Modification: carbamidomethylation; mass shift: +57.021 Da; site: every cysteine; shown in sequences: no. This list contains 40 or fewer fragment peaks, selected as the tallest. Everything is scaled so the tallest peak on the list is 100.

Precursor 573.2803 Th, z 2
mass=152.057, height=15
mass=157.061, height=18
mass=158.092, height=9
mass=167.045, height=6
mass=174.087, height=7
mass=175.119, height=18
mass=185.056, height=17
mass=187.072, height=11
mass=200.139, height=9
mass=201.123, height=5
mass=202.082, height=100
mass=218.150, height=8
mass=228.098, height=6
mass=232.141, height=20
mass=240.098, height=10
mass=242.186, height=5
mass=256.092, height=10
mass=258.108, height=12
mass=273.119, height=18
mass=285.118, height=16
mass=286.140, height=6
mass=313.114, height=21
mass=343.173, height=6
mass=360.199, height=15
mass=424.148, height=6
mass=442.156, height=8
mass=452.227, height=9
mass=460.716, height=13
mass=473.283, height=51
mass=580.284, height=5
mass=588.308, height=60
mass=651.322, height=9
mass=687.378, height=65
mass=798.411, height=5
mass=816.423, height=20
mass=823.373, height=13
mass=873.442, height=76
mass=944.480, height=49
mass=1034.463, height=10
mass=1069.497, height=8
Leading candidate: SNAGEVDLQGR
Chance of being right: 0.99
Elemental formula: C45H76N16O19; Theoretical neutral mass: 1144.5473 Da; Precursor error: -1.1 ppm; Backbone bonds with an ion: 9 of 10; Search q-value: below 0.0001; Species: Ruegeria pomeroyi; Measured neutral mass: 1144.546 Da; Order not fixed by the main ion series: S1-N2
Assignments:
202.082  b2
873.442  y8
687.378  y6
588.308  y5
473.283  y4
944.480  y9
313.114  b4-NH3
816.423  y7
232.141  y2
273.119  b3
175.119  y1
185.056  b2-NH3
360.199  y3
258.108  AGE internal
187.072  GE internal
240.098  AGE-H2O internal
256.092  b3-NH3
158.092  y1-NH3
442.156  b5-NH3
174.087  a2
343.173  y3-NH3
286.140  GEV internal
798.411  y7-H2O

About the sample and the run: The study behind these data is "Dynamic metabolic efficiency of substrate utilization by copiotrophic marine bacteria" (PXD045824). Species listed for the study: Alteromonas macleodii and Ruegeria pomeroyi DSS-3. The enzyme used for digestion was trypsin. Instrument used: Orbitrap Fusion.